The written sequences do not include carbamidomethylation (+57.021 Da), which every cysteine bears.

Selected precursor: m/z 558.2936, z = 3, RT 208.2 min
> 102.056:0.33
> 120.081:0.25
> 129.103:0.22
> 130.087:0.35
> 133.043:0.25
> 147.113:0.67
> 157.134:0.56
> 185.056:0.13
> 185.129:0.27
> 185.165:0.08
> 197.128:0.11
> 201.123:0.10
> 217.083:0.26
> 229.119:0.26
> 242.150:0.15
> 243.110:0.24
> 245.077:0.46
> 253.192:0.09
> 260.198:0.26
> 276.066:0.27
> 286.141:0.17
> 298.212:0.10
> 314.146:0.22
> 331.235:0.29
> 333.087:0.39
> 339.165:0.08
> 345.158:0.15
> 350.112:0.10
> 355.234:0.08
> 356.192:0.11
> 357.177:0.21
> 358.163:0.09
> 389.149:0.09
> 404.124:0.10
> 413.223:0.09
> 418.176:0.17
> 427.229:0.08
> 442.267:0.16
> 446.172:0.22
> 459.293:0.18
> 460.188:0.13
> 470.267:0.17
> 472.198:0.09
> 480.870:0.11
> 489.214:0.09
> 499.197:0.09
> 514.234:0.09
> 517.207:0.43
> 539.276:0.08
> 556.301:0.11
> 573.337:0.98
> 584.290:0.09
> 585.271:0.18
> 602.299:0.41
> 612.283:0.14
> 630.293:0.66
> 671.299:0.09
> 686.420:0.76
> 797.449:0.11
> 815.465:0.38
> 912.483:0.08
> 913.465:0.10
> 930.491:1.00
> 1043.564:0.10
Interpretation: ALCDGLIDELNQALK - very strong, 99%
Modifications: only the fixed ones | Monoisotopic mass: 1671.8502 Da | Bonds covered: 13 of 14 | Protein: Enoyl-CoA hydratase, mitochondrial (ECHS1, P30084) | Organism: Homo sapiens | Precursor neutral mass: 1671.859 Da | Order not fixed by the main ion series: A1-L2
Assignments: y1 at 147.113, y2 at 260.198, y3 at 331.235, y4 at 459.293, y5 at 573.337, y6 at 686.420, y7 at 815.465, y8 at 930.491, b2 at 185.129, b3 at 345.158, b4 at 460.188, b5 at 517.207, b6 at 630.293, y1-H2O at 129.103, y1-NH3 at 130.087, y4-NH3 at 442.267, y7-H2O at 797.449, y8-H2O at 912.483, y8-NH3 at 913.465, b5-H2O at 499.197, b6-H2O at 612.283, a2 at 157.134, a5 at 489.214, a6 at 602.299, ID-CO internal at 201.123, DE-CO internal at 217.083, ID internal at 229.119, NQ internal at 243.110, DE internal at 245.077, CD internal at 276.066, DGL internal at 286.141, NQA internal at 314.146, CDG internal at 333.087, ELN-H2O internal at 339.165, LNQ internal at 356.192, ELN internal at 357.177, IDE internal at 358.163, LCD internal at 389.149, LNQA internal at 427.229, LCDG internal at 446.172, Imm-E at 102.056, Imm-C(cam) at 133.043

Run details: The sample was prepared from Homo sapiens. The sample: material: colorectal tissue, microdissected cells (FFPE); clinical group: cancer. Peptide fragmentation: HCD.